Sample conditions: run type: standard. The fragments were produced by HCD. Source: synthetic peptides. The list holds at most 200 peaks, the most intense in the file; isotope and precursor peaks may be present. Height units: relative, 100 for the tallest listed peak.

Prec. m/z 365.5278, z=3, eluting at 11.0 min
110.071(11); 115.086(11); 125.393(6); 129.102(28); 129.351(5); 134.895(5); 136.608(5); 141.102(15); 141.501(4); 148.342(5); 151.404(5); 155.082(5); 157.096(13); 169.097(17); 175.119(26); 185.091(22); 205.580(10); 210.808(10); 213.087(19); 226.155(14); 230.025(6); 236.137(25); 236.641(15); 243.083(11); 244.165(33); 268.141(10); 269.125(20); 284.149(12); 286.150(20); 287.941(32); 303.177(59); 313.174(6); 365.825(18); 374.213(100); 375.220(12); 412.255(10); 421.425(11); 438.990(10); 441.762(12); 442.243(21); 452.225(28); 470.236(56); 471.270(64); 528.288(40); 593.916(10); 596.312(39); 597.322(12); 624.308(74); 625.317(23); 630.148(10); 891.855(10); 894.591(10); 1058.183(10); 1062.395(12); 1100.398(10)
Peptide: ERPSPGPAAGR - firm
Calculated monoisotopic mass: 1093.5629 Da
Error: -1.2 ppm
Explained intensity: 66%
Backbone bonds with an ion: 7 of 10
Neutral mass: 1093.562 Da
Order not shown by the fragments: E1-R2, P3-S4, A9-G10
Ion assignments: 175.119 -> y1; 303.177 -> y3; 374.213 -> y4; 471.270 -> y5; 236.137 -> y5^2+; 528.288 -> y6; 313.174 -> y7^2+; 286.150 -> b2; 470.236 -> b4; 284.149 -> b5^2+; 624.308 -> b6; 268.141 -> b2-H2O; 269.125 -> b2-NH3; 452.225 -> b4-H2O; 442.243 -> a4; 596.312 -> a6; 141.102 -> internal PA-CO; 155.082 -> internal PG; 157.096 -> internal PS-CO; 169.097 -> internal PA; 185.091 -> internal PS; 236.641 -> y5^2+ M+1; 375.220 -> y4 M+1; 625.317 -> b6 M+1